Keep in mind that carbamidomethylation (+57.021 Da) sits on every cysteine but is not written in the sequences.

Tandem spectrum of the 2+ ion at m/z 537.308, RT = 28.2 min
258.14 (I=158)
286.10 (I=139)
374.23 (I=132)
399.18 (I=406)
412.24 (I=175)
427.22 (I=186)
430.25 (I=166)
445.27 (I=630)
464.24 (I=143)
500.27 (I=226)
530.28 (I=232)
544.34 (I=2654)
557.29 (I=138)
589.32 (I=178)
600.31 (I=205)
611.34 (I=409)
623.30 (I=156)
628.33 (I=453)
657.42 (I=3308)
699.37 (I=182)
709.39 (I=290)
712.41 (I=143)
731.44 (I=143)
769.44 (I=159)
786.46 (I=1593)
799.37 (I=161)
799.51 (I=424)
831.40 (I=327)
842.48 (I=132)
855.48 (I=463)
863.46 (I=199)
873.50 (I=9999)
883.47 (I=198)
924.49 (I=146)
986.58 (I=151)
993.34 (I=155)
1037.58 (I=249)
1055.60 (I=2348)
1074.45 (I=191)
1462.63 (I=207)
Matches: {"SLSELVAQVK": 0.99}
Modified residues: none
Calculated mass: 1072.6128 Da
Share of listed intensity explained: 72%
Bond coverage: 7 of 9
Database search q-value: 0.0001
Protein: GOLD domain-containing protein (PDIGIT_LOCUS15431, A0A9W4UTT8)
Location: 136-145
Neutral mass: 1072.601 Da
Order not shown by the fragments: Q8-K10
Explained peaks: 374.23 (y3 +QVK), 445.27 (y4 +A), 544.34 (y5 +V), 657.42 (y6 +L), 786.46 (y7 +E), 873.50 (y8 +S), 986.58 (y9 +L), 530.28 (b5), 769.44 (y7-NH3), 855.48 (y8-H2O), 399.18 (b4-H2O), 611.34 (b6-H2O)

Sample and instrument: This sample is of Periconia digitata origin. Proteomic data were generated to support genome annotation of the fungus Periconia digitata, grown in several liquid media. Mycelium proteins were extracted sequentially with different buffers and analysed by LC-MS/MS. Experimental condition: strain: Y3 (CNCM I-4278); material: mycelium. Digest: trypsin. Measurements were performed with timsTOF Pro as the instrument.